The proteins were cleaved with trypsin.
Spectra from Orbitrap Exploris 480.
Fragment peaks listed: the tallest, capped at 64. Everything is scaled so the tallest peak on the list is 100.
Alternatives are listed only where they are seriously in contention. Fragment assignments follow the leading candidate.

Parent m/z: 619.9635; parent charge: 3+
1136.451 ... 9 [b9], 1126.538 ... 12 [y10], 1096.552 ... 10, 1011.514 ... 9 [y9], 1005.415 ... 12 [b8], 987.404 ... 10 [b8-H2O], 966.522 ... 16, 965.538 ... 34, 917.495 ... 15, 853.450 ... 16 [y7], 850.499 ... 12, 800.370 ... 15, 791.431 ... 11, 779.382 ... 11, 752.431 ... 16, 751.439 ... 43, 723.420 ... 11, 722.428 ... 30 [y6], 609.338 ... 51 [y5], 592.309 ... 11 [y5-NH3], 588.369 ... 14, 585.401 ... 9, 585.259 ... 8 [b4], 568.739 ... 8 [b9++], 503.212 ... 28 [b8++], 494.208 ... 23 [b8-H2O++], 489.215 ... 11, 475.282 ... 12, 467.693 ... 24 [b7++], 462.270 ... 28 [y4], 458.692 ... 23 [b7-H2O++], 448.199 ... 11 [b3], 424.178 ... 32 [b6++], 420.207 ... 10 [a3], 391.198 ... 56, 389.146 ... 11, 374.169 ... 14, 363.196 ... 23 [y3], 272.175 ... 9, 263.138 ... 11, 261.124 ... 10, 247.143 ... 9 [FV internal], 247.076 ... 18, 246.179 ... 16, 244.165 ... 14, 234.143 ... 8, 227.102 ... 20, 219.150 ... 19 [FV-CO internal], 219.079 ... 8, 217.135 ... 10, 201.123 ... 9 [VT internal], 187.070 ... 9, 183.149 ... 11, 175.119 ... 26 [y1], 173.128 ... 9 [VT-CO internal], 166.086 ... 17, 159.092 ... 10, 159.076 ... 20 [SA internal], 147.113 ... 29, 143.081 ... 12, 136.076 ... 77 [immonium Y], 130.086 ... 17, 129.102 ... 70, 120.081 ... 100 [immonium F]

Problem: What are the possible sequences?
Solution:
#1 HFYHFDSAMLFVTSR | 99%

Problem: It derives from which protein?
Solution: Hemopexin (Wap65, A1YTM9), residues 396 to 410; number of other genes with the same peptide: 1.

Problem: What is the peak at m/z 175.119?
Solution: The peak at m/z 175.119 is y1: the last residue (R), charge 1+.

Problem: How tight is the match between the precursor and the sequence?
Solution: That is an error of +1.0 ppm, since the calculated m/z is 619.9629.